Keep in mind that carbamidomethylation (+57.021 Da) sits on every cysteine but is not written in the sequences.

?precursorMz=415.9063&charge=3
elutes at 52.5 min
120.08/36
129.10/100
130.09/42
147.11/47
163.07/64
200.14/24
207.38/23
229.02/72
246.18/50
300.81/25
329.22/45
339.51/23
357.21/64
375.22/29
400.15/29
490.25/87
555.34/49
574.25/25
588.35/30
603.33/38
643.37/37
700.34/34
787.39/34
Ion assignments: 129.10 = y1-18 | 130.09 = y1-17 | 147.11 = y1 | 246.18 = y2 | 329.22 = b3 | 357.21 = y3-18 | 375.22 = y3 | 490.25 = y4 | 603.33 = y5 | 643.37 = b6 | 700.34 = y6-17 | 787.39 = y7-17
Suggested sequence: KSLLSNLDEVK
P(correct): 99%
Could also be: none close
PTMs: none; Bond coverage: 6 of 10; Protein match: Programmed cell death 6-interacting protein (PDCD6IP, Q8WUM4); Location: 553-563; Protein's organism: Homo sapiens; Order not fixed by the main ion series: K1-L3, L4-N6

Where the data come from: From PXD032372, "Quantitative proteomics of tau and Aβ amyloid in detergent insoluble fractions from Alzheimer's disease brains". The sample analysed here came from Homo sapiens. The sample: material: frontal cortex; clinical group: Alzheimer's disease. The peptides come from proteins digested with Lys-N. Spectra were recorded on Orbitrap Eclipse using HCD fragmentation.